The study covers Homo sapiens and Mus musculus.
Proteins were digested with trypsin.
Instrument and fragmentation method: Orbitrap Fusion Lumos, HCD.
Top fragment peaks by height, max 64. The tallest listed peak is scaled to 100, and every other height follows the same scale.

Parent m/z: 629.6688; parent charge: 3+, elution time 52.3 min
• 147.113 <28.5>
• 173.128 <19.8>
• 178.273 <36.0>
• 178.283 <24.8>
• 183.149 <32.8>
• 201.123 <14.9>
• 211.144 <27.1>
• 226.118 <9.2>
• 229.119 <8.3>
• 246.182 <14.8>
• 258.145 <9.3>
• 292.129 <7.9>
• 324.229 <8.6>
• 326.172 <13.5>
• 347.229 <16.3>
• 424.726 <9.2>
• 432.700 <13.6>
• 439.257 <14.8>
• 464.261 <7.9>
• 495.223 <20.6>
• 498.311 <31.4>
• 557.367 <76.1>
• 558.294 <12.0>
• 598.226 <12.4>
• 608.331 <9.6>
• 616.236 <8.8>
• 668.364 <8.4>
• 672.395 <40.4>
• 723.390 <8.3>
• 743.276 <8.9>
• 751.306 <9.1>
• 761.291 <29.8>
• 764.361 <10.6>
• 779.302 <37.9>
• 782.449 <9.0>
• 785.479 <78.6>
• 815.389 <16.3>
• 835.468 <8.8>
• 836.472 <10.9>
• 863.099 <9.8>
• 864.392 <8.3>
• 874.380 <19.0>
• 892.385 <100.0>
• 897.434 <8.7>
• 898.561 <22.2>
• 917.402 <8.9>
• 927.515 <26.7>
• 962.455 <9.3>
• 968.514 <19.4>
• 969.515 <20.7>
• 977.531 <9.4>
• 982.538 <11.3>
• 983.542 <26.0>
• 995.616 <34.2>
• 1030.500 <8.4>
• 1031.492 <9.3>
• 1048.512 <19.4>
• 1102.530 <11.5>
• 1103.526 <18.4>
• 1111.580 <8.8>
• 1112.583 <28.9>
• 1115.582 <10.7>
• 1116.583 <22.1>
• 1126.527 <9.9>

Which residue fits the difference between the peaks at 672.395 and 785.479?
Here the gap is 113.084, a match for leucine or isoleucine (L/I) with its residue mass of 113.084.

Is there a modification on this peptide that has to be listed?
No, none.

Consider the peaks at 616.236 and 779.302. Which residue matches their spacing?
The gap amounts to 163.066; the matching residue is tyrosine (Y) at residue mass 163.063.

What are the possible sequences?
EDFHSYLPIIDPILSK (almost certain, 99%)

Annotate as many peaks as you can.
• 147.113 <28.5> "y1"
• 173.128 <19.8> "internal LS-CO"
• 178.273 <36.0> "?"
• 178.283 <24.8> "?"
• 183.149 <32.8> "internal LP-CO"
• 201.123 <14.9> "internal LS"
• 211.144 <27.1> "internal LP"
• 226.118 <9.2> "?"
• 229.119 <8.3> "internal ID"
• 246.182 <14.8> "?"
• 258.145 <9.3> "?"
• 292.129 <7.9> "?"
• 324.229 <8.6> "internal LPI"
• 326.172 <13.5> "internal IDP"
• 347.229 <16.3> "y3"
• 424.726 <9.2> "?"
• 432.700 <13.6> "?"
• 439.257 <14.8> "internal PIID"
• 464.261 <7.9> "?"
• 495.223 <20.6> "b8^2"
• 498.311 <31.4> "y9^2"
• 557.367 <76.1> "y5"
• 558.294 <12.0> "?"
• 598.226 <12.4> "b5-H2O"
• 608.331 <9.6> "?"
• 616.236 <8.8> "b5"
• 668.364 <8.4> "?"
• 672.395 <40.4> "y6"
• 723.390 <8.3> "?"
• 743.276 <8.9> "?"
• 751.306 <9.1> "a6"
• 761.291 <29.8> "b6-H2O"
• 764.361 <10.6> "?"
• 779.302 <37.9> "b6"
• 782.449 <9.0> "?"
• 785.479 <78.6> "y7"
• 815.389 <16.3> "?"
• 835.468 <8.8> "?"
• 836.472 <10.9> "?"
• 863.099 <9.8> "?"
• 864.392 <8.3> "a7"
• 874.380 <19.0> "b7-H2O"
• 892.385 <100.0> "b7"
• 897.434 <8.7> "?"
• 898.561 <22.2> "y8"
• 917.402 <8.9> "?"
• 927.515 <26.7> "?"
• 962.455 <9.3> "?"
• 968.514 <19.4> "?"
• 969.515 <20.7> "?"
• 977.531 <9.4> "?"
• 982.538 <11.3> "?"
• 983.542 <26.0> "?"
• 995.616 <34.2> "y9"
• 1030.500 <8.4> "?"
• 1031.492 <9.3> "?"
• 1048.512 <19.4> "?"
• 1102.530 <11.5> "b9"
• 1103.526 <18.4> "?"
• 1111.580 <8.8> "?"
• 1112.583 <28.9> "?"
• 1115.582 <10.7> "?"
• 1116.583 <22.1> "?"
• 1126.527 <9.9> "?"

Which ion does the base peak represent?
The peak at m/z 892.385 is b7: the first 7 residues (EDFHSYL), charge 1+.

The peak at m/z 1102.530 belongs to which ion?
At m/z 1102.530 the ion is b9, which denotes the first 9 residues (EDFHSYLPI), charge 1+.

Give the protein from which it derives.
Abnormal spindle-like microcephaly-associated protein (ASPM, Q8IZT6, Homo sapiens), residues 539 to 554.